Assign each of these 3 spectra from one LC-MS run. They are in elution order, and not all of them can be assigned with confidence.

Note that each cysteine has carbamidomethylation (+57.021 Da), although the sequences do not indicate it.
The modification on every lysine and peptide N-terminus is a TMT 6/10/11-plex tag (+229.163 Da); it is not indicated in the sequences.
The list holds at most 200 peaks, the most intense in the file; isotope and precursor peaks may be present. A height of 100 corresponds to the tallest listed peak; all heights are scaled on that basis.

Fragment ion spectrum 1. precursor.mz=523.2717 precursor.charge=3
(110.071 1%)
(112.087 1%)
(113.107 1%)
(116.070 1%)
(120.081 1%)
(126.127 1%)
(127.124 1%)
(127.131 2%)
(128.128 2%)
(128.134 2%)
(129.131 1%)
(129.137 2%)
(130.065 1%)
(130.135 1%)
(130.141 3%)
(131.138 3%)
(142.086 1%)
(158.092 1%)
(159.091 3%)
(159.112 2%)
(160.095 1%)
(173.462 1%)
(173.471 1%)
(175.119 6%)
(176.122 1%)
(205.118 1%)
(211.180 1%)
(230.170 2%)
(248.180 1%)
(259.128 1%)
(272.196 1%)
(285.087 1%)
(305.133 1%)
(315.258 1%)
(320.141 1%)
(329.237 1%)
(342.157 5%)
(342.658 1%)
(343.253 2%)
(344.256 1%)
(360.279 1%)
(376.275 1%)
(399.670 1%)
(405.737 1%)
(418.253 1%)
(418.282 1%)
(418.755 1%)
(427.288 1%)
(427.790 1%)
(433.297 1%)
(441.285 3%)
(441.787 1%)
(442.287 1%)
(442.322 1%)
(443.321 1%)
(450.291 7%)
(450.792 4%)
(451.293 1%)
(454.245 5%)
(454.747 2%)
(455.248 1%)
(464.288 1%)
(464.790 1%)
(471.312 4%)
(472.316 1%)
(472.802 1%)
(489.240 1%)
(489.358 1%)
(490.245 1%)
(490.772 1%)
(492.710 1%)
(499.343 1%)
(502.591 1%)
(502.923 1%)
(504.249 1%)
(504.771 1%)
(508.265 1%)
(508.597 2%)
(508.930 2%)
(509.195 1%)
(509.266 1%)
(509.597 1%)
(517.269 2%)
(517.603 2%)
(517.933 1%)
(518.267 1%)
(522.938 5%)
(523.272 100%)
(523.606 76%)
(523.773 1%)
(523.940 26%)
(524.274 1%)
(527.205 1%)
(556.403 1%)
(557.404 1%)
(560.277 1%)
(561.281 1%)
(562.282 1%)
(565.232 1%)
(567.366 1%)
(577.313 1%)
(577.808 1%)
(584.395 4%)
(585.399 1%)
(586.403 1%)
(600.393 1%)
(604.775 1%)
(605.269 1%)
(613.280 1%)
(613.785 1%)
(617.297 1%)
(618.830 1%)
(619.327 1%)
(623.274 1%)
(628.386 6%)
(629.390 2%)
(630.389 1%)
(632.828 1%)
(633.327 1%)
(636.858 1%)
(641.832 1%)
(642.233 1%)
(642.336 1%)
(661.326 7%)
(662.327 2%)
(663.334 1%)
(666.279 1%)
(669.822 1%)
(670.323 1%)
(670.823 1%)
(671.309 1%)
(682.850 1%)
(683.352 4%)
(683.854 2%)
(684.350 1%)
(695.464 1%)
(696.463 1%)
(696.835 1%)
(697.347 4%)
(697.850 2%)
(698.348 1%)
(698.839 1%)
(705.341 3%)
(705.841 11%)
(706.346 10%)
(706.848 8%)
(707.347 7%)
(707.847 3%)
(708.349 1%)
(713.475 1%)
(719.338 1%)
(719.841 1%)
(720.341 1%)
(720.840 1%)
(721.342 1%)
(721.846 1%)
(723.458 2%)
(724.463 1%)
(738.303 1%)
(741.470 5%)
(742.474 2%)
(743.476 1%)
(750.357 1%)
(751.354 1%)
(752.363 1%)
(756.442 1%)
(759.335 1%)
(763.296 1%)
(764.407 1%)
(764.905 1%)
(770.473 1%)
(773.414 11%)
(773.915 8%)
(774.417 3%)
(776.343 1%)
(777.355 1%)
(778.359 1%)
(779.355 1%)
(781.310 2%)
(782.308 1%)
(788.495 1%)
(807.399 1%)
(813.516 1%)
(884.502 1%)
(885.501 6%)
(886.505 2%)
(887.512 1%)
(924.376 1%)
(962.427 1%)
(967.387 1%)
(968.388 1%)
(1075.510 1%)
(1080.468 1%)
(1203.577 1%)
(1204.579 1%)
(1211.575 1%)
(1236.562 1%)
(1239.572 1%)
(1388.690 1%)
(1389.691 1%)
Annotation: 175.119 [y(1) +R] | 489.240 [y(4) +GQE] | 560.277 [y(5) +A] | 661.326 [y(6) +T] | 399.670 [y(7)²⁺ +D[Cation:Na]] | 492.710 [y(8)²⁺ +W] | 613.280 [y(10)²⁺ +QL] | 343.253 [b(1) +L] | 471.312 [b(2) +Q] | 584.395 [b(3) +L] | 770.473 [b(4) +W] | 158.092 [y(1)-NH3] | 781.310 [y(7)-NH3] | 967.387 [y(8)-NH3] | 1080.468 [y(9)-NH3] | 567.366 [b(3)-NH3] | 315.258 [a(1)] | 556.403 [a(3)] | 742.474 [a(4)] | 517.269 [precursor-H2O³⁺] | 523.272 [precursor³⁺] | 112.087 [imm(R-NH3)] | 159.091 [imm(W)] | 230.170 [cleaved tag] | 126.127 [reporter] | 127.124 [reporter] | 127.131 [reporter] | 128.128 [reporter] | 128.134 [reporter] | 129.131 [reporter] | 129.137 [reporter] | 130.135 [reporter] | 130.141 [reporter] | 131.138 [reporter] | 160.095 [imm(W)+i] | 176.122 [y(1)+i] | 344.256 [b(1)+i] | 472.316 [b(2)+i] | 490.245 [y(4)+i] | 517.603 [precursor-H2O³⁺+i] | 517.933 [precursor-H2O³⁺+2i] | 518.267 [precursor-H2O³⁺+3i] | 523.606 [precursor³⁺+i] | 523.940 [precursor³⁺+2i] | 524.274 [precursor³⁺+3i] | 557.404 [a(3)+i] | 561.281 [y(5)+i] | 562.282 [y(5)+2i] | 585.399 [b(3)+i] | 586.403 [b(3)+2i] | 613.785 [y(10)²⁺+i] | 662.327 [y(6)+i] | 663.334 [y(6)+2i] | 743.476 [a(4)+i] | 782.308 [y(7)-NH3+i] | 968.388 [y(8)-NH3+i]
Possible peptides:
1. LQLWDTAGQER with a sodium ion in place of a proton (+21.982 Da) (unlocalised), probability 45%
2. LQIWDTAGQER + a sodium ion in place of a proton (+21.982 Da) (site open), probability 45%

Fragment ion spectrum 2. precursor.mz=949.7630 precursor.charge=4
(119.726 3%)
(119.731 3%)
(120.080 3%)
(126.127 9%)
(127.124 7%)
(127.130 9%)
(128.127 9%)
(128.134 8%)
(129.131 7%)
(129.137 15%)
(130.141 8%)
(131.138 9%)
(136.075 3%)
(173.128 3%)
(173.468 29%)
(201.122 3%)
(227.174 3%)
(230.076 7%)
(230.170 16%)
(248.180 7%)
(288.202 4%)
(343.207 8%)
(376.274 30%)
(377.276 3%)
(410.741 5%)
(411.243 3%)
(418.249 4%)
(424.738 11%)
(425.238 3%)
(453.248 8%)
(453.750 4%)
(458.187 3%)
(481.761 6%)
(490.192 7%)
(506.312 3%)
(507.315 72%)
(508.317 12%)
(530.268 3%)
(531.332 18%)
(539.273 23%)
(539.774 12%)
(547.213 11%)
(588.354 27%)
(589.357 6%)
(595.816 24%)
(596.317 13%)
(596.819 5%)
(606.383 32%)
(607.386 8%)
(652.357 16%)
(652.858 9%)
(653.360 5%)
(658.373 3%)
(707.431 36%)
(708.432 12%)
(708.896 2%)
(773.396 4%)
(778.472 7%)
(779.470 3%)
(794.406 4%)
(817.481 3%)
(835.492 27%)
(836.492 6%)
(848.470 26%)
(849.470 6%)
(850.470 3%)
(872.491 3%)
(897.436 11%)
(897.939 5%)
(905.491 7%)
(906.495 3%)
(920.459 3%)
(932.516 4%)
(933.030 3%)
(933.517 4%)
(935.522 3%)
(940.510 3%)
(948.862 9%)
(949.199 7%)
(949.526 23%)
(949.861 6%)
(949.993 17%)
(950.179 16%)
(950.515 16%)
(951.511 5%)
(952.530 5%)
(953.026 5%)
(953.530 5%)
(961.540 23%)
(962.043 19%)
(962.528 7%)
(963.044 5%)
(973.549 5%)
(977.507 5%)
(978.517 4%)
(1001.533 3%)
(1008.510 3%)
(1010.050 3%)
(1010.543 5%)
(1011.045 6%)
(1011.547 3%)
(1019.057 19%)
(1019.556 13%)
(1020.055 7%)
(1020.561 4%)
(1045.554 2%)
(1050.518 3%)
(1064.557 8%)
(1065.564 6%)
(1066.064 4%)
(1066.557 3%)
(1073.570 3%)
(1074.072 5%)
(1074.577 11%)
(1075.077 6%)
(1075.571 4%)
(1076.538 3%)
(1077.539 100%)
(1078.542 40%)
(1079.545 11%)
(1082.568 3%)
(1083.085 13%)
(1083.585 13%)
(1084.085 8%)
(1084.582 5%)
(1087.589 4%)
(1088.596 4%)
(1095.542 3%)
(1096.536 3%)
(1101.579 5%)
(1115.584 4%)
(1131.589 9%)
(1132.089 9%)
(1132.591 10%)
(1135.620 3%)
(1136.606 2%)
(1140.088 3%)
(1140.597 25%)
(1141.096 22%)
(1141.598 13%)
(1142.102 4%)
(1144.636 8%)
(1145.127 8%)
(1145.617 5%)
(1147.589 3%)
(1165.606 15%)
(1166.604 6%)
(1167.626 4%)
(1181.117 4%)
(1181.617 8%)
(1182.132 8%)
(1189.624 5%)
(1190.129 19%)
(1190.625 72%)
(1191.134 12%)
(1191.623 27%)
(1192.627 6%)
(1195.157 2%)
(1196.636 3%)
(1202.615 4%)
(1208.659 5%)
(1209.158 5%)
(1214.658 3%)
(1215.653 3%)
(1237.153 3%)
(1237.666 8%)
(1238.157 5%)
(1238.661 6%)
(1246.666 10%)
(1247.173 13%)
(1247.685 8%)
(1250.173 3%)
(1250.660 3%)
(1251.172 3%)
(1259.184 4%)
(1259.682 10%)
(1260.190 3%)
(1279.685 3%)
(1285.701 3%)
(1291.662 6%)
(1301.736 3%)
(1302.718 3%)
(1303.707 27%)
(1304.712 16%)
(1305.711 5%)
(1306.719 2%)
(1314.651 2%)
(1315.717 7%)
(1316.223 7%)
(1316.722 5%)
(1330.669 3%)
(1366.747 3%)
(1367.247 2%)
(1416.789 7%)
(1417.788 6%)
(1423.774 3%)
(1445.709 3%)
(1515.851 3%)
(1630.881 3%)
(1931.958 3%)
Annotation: 376.274 [y(1) +K] | 507.315 [y(2) +M] | 606.383 [y(3) +V] | 707.431 [y(4) +T] | 778.472 [y(5) +A] | 835.492 [y(6) +G] | 1064.557 [y(8) +ND] | 1165.606 [y(9) +T] | 933.030 [y(13)²⁺] | 961.540 [y(14)²⁺ +G] | 1019.057 [y(15)²⁺ +N[Deamidated]] | 1083.085 [y(16)²⁺ +Q] | 1140.597 [y(17)²⁺ +D] | 1190.129 [y(18)²⁺ +V] | 1246.666 [y(19)²⁺ +L] | 418.249 [b(2) +ST] | 531.332 [b(3) +L] | 588.354 [b(4) +G] | 848.470 [b(6) +PY] | 905.491 [b(7) +G] | 1077.539 [b(9) +GD] | 1190.625 [b(10) +L] | 1303.707 [b(11) +L] | 1416.789 [b(12) +L] | 1515.851 [b(13) +V] | 1630.881 [b(14) +D] | 1144.636 [b(18)²⁺] | 1208.659 [b(19)²⁺ +Q] | 1259.184 [b(20)²⁺ +T] | 1315.717 [b(21)²⁺ +I] | 817.481 [y(6)-H2O] | 1147.589 [y(9)-H2O] | 952.530 [y(14)-H2O²⁺] | 1010.050 [y(15)-H2O²⁺] | 1010.543 [y(15)-NH3²⁺] | 1074.072 [y(16)-H2O²⁺] | 1074.577 [y(16)-NH3²⁺] | 1131.589 [y(17)-H2O²⁺] | 1181.117 [y(18)-H2O²⁺] | 1181.617 [y(18)-NH3²⁺] | 1237.666 [y(19)-H2O²⁺] | 1285.701 [b(11)-H2O] | 1135.620 [b(18)-H2O²⁺] | 1250.173 [b(20)-H2O²⁺] | 173.128 [int. TV-CO] | 201.122 [int. TV] | 227.174 [int. LL] | 230.076 [int. ND] | 458.187 [int. VDQN[Deamidated]] | 490.192 [int. PYGGD] | 658.373 [int. QN[Deamidated]GK] | 136.075 [imm(Y)] | 230.170 [cleaved tag] | 126.127 [reporter] | 127.124 [reporter] | 127.130 [reporter] | 128.127 [reporter] | 128.134 [reporter] | 129.131 [reporter] | 129.137 [reporter] | 130.141 [reporter] | 131.138 [reporter] | 377.276 [y(1)+i] | 508.317 [y(2)+i] | 589.357 [b(4)+i] | 607.386 [y(3)+i] | 708.432 [y(4)+i] | 779.470 [y(5)+i] | 836.492 [y(6)+i] | 849.470 [b(6)+i] | 850.470 [b(6)+2i] | 906.495 [b(7)+i] | 953.026 [y(14)-H2O²⁺+i] | 953.530 [y(14)-H2O²⁺+2i] | 962.043 [y(14)²⁺+i] | 1011.045 [y(15)-NH3²⁺+i] | 1011.547 [y(15)-NH3²⁺+2i] | 1019.556 [y(15)²⁺+i] | 1020.055 [y(15)²⁺+2i] | 1020.561 [y(15)²⁺+3i] | 1065.564 [y(8)+i] | 1075.077 [y(16)-NH3²⁺+i] | 1075.571 [y(16)-NH3²⁺+2i] | 1078.542 [b(9)+i] | 1079.545 [b(9)+2i] | 1083.585 [y(16)²⁺+i] | 1084.085 [y(16)²⁺+2i] | 1084.582 [y(16)²⁺+3i] | 1132.089 [y(17)-H2O²⁺+i] | 1132.591 [y(17)-H2O²⁺+2i] | 1141.096 [y(17)²⁺+i] | 1141.598 [y(17)²⁺+2i] | 1142.102 [y(17)²⁺+3i] | 1145.127 [b(18)²⁺+i] | 1166.604 [y(9)+i] | 1191.623 [b(10)+i] | 1192.627 [b(10)+2i] | 1209.158 [b(19)²⁺+i] | 1238.157 [y(19)-H2O²⁺+i] | 1238.661 [y(19)-H2O²⁺+2i] | 1247.173 [y(19)²⁺+i] | 1259.682 [b(20)²⁺+i] | 1260.190 [b(20)²⁺+2i] | 1304.712 [b(11)+i] | 1305.711 [b(11)+2i] | 1306.719 [b(11)+3i] | 1316.223 [b(21)²⁺+i] | 1316.722 [b(21)²⁺+2i] | 1417.788 [b(12)+i]
Possible peptides:
1. STLGPYGGDLLLVDQN[Deamidated]GKQTITNDGATVMK as its M+1 isotope, probability 90%
Share of listed intensity explained: 70%

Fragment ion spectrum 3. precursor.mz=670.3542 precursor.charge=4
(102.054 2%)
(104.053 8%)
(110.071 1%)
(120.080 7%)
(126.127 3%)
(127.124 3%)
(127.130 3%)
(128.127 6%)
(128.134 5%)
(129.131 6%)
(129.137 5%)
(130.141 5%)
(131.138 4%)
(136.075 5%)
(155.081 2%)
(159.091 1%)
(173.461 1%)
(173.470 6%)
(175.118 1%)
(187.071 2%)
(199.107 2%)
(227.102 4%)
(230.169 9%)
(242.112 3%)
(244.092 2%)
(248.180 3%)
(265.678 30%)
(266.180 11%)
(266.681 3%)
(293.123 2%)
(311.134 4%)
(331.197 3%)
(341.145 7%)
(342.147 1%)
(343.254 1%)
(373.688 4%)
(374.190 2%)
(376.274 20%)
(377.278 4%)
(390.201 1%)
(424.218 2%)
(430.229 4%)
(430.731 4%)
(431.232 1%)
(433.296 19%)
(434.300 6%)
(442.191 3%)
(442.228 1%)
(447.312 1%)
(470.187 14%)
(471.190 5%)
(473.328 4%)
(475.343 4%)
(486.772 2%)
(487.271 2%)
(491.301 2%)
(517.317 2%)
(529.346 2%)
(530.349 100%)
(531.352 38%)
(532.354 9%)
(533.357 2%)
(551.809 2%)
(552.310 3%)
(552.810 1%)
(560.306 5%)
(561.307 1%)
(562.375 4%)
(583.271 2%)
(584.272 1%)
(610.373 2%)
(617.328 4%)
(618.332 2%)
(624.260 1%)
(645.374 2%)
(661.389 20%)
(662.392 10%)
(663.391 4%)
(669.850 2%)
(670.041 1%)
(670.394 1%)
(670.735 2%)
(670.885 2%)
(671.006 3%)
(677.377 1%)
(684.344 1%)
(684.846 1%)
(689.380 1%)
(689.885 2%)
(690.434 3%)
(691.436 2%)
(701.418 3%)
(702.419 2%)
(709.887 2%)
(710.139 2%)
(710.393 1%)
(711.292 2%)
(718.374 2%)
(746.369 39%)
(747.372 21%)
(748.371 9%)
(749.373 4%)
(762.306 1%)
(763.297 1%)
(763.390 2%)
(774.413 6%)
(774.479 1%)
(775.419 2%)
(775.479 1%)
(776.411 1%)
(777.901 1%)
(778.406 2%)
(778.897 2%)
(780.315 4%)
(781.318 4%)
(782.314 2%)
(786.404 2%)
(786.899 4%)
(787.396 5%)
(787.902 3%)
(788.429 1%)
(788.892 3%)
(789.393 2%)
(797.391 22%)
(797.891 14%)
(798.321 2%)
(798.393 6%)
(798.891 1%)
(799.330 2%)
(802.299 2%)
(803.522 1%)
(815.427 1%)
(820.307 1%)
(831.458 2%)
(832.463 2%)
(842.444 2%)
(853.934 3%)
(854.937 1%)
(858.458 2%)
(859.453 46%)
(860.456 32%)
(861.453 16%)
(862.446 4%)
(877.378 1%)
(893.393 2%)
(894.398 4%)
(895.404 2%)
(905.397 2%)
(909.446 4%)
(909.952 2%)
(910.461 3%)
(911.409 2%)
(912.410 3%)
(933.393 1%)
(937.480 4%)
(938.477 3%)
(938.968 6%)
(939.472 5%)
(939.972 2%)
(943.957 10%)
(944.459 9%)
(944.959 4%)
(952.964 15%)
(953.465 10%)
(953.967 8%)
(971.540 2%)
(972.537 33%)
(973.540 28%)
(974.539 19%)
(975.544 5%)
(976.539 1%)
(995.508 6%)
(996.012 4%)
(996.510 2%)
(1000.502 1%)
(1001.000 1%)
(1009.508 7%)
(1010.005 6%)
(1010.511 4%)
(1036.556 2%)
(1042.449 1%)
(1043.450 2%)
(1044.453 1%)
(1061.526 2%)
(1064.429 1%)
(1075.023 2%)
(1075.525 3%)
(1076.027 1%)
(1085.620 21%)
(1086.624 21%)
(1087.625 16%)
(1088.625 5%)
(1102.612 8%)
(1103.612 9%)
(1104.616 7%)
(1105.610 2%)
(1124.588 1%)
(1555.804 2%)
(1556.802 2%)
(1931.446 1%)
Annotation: 376.274 [y(1) +K] | 433.296 [y(2) +G] | 530.349 [y(3) +P] | 265.678 [y(3)²⁺] | 661.389 [y(4) +M] | 331.197 [y(4)²⁺] | 774.479 [y(5) +I] | 1102.612 [y(9)] | 551.809 [y(9)²⁺] | 684.344 [y(11)²⁺ +NE[Cation:Na]] | 797.391 [y(13)²⁺ +PE] | 853.934 [y(14)²⁺ +L] | 390.201 [b(1) +C] | 560.306 [b(3) +GL] | 617.328 [b(4) +G] | 746.369 [b(5) +E] | 859.453 [b(6) +L] | 972.537 [b(7) +L] | 1085.620 [b(8) +L] | 718.374 [a(5)] | 831.458 [a(6)] | 155.081 [int. PG] | 187.071 [int. GE] | 199.107 [int. PE-CO] | 227.102 [int. PE] | 242.112 [int. PGS] | 244.092 [int. EN] | 341.145 [int. PEN] | 442.228 [int. PGSSI] | 102.054 [imm(E)] | 104.053 [imm(M)] | 230.169 [cleaved tag] | 126.127 [reporter] | 127.124 [reporter] | 127.130 [reporter] | 128.127 [reporter] | 128.134 [reporter] | 129.131 [reporter] | 129.137 [reporter] | 130.141 [reporter] | 131.138 [reporter] | 266.180 [y(3)²⁺+i] | 266.681 [y(3)²⁺+2i] | 342.147 [int. PEN+i] | 377.278 [y(1)+i] | 434.300 [y(2)+i] | 531.352 [y(3)+i] | 532.354 [y(3)+2i] | 533.357 [y(3)+3i] | 561.307 [b(3)+i] | 618.332 [b(4)+i] | 662.392 [y(4)+i] | 663.391 [y(4)+2i] | 684.846 [y(11)²⁺+i] | 747.372 [b(5)+i] | 748.371 [b(5)+2i] | 749.373 [b(5)+3i] | 775.479 [y(5)+i] | 797.891 [y(13)²⁺+i] | 798.393 [y(13)²⁺+2i] | 798.891 [y(13)²⁺+3i] | 832.463 [a(6)+i] | 860.456 [b(6)+i] | 861.453 [b(6)+2i] | 973.540 [b(7)+i] | 974.539 [b(7)+2i] | 975.544 [b(7)+3i] | 1086.624 [b(8)+i] | 1087.625 [b(8)+2i] | 1088.625 [b(8)+3i] | 1103.612 [y(9)+i] | 1104.616 [y(9)+2i] | 1105.610 [y(9)+3i]
Possible peptides:
1. CGLGELLLPENEPGSSIMPGK, carrying a sodium ion in place of a proton (+21.982 Da) at an undetermined site, probability 90%

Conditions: Sample from Thermochaetoides thermophila. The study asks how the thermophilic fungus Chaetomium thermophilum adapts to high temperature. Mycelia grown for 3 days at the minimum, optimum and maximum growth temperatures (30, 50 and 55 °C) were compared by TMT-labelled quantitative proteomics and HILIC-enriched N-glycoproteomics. Conditions of this sample: strain: CGMCC 3.17990; material: mycelium; medium: CCM medium; time: 3 days growth; temperature: 30, 50 and 55 °C mixed in one TMT set; fraction: 3. Peptides were generated by digestion with trypsin. Peptides were fragmented with HCD and the spectra were recorded on Q Exactive Plus.